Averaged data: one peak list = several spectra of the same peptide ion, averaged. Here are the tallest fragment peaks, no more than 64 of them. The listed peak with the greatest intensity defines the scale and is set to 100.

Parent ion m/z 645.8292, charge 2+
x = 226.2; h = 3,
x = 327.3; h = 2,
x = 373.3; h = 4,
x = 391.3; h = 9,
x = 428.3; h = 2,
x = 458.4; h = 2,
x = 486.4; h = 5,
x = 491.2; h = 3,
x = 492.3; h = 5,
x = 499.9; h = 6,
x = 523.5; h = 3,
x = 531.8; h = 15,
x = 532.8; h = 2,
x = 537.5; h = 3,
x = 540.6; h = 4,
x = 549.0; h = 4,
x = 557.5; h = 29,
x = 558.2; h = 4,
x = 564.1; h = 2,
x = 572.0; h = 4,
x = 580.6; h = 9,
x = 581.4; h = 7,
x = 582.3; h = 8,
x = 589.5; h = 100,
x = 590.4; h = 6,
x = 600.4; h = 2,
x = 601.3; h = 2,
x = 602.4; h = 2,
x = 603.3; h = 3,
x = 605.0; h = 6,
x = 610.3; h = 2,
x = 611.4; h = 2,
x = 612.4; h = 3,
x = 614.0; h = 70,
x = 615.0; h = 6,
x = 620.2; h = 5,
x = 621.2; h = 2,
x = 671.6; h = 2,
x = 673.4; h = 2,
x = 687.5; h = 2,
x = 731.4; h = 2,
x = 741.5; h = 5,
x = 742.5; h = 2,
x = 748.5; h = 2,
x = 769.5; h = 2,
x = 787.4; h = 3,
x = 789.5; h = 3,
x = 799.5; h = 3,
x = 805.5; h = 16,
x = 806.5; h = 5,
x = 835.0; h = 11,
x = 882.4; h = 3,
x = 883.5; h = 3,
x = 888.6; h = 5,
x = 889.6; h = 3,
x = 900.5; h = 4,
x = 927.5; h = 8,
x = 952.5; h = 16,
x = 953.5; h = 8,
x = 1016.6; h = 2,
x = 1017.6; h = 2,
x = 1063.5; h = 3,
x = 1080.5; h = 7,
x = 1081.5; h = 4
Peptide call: IPQFGQQTPM[+15.9949]K
Estimated probability: 0.99
Modifications: oxidation on M10 | Elemental formula: C57H91N15O17S | Share of listed intensity explained: 49% | Bond coverage: 7 of 10 | Protein: Uncharacterized oxidoreductase YghA (yghA, P0AG84) | Protein positions: 247-257 | Protein's organism: Escherichia coli | Order taken from the database: P9-K11
Fragment assignments: 373.3 = y3-H2O, 391.3 = y3, 458.4 = a4, 486.4 = b4, 492.3 = y4, 531.8 = y9-H2O^2, 580.6 = y10-H2O^2, 589.5 = y10^2, 602.4 = y5-H2O, 603.3 = y5-NH3, 731.4 = y6-NH3, 748.5 = y6, 787.4 = y7-H2O, 799.5 = b7, 805.5 = y7, 806.5 = y7 13C, 882.4 = b8-H2O, 883.5 = b8-NH3, 900.5 = b8, 952.5 = y8, 953.5 = y8 13C, 1063.5 = y9-NH3, 1080.5 = y9, 1081.5 = y9 13C

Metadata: This one is from Escherichia coli. Fragmentation type: CID. Low-resolution MS/MS; allow 0.5 m/z on fragment masses.